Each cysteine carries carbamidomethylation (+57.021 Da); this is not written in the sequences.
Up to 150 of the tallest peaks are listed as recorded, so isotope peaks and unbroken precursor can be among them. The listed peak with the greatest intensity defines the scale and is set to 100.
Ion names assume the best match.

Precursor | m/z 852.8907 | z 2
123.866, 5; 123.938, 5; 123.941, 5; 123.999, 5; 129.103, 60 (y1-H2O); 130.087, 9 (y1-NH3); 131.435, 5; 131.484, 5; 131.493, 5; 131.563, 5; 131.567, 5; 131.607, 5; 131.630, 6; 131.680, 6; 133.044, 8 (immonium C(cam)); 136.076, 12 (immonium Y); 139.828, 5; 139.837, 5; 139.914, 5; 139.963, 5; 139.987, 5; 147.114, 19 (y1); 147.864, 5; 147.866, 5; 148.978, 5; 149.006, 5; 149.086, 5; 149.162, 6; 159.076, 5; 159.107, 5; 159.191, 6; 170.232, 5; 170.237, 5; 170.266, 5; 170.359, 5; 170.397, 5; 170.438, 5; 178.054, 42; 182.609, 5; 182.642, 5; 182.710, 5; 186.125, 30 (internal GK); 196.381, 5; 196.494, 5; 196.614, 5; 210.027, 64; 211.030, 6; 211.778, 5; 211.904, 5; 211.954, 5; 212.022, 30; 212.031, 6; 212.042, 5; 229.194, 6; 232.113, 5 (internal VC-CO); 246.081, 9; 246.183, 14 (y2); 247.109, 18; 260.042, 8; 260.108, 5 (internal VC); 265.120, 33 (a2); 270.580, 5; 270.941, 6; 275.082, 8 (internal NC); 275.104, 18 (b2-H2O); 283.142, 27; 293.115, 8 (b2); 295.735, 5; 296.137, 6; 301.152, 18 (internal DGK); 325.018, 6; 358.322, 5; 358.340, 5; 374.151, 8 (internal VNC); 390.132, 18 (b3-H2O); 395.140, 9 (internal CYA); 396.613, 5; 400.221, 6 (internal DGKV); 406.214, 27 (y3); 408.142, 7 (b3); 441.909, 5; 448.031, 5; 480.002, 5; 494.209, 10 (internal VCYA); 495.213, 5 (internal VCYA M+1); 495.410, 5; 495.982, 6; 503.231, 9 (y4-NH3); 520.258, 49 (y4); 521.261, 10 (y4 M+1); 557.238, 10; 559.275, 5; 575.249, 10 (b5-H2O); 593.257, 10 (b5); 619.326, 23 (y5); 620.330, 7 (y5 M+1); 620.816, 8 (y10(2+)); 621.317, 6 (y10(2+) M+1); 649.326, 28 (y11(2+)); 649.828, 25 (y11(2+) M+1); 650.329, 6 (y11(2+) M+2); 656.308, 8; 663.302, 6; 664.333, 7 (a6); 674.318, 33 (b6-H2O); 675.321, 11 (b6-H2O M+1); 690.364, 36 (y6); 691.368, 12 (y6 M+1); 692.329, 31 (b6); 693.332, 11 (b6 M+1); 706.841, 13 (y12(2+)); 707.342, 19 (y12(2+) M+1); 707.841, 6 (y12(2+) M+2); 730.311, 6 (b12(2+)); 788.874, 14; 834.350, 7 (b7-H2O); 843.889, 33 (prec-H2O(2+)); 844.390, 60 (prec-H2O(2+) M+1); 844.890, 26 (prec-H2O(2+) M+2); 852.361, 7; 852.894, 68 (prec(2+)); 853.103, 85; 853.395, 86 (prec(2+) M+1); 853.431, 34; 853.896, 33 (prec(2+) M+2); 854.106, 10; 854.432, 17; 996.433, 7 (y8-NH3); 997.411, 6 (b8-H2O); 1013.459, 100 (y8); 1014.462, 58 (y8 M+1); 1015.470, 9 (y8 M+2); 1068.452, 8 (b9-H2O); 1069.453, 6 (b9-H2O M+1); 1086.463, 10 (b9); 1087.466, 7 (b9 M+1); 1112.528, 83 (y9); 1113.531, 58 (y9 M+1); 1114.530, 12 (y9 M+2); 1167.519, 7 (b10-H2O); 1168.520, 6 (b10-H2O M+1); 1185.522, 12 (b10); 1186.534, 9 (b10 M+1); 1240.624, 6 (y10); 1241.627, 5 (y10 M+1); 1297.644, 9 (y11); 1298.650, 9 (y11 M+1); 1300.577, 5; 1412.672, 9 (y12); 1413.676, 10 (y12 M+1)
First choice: EYDGKVCYAVNCVK 99%
Modified residues: only the fixed ones; Chemical formula: C73H113N19O24S2; Monoisotopic mass: 1703.7647 Da; Intensity explained: 68%; Backbone bonds with an ion: 11 of 13; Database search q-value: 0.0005; Source protein: Putative beta-lactamase-inhibitor-like PepSY-like domain-containing protein (KsCSTR_11970, Q1PYA3)

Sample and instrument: The sample is from Candidatus Kuenenia stuttgartensis. Recorded for this sample: run type: fraction series; strain: CSTR1; material: cell extract; extract: size exclusion fraction F17 (0.5 mL); fraction: F17. Protease used: trypsin. Recorded with HCD fragmentation (instrument: Orbitrap Fusion).